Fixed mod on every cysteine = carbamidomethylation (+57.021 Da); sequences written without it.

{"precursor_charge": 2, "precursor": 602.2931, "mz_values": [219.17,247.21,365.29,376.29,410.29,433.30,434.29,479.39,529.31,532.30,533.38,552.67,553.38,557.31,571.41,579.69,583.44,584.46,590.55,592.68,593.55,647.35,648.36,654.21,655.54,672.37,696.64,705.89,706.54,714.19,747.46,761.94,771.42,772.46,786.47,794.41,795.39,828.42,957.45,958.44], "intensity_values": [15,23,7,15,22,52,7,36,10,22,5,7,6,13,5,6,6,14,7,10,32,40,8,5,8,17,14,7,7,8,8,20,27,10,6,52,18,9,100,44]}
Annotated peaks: 376.29 is y3 +SNR | 433.30 is y4 +G | 532.30 is y5 +V | 647.35 is y6 +D | 794.41 is y7 +F | 957.45 is y8 +Y | 479.39 is y8²⁺ | 247.21 is b2 +VF | 410.29 is b3 +Y | 557.31 is b4 +F | 672.37 is b5 +D | 771.42 is b6 +V | 828.42 is b7 +G | 654.21 is b5-H2O | 219.17 is a2 | 529.31 is a4 | 593.55 is precursor-H2O²⁺ | 434.29 is y4+i | 533.38 is y5+i | 648.36 is y6+i | 772.46 is b6+i | 795.39 is y7+i | 958.44 is y8+i
Match: VFYFDVGSNR
ID confidence: confident, 99%
Modified residues: none
Elemental formula: C56H78N14O16
Calculated mass: 1202.5720 Da
Error: -0.3 ppm
Protein: Transcriptional activator protein Pur-alpha (CGI_10018991, K1RWS2)
Measured neutral mass: 1202.572 Da
Stretches of unproven order: V1-F2, S8-R10

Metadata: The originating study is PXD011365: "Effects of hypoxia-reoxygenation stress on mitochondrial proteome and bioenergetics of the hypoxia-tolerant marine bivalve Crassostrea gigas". In terms of species, the sample is from Magallana gigas. Digestion of the proteins employed trypsin. Expect fragment mass errors of up to 0.5 m/z.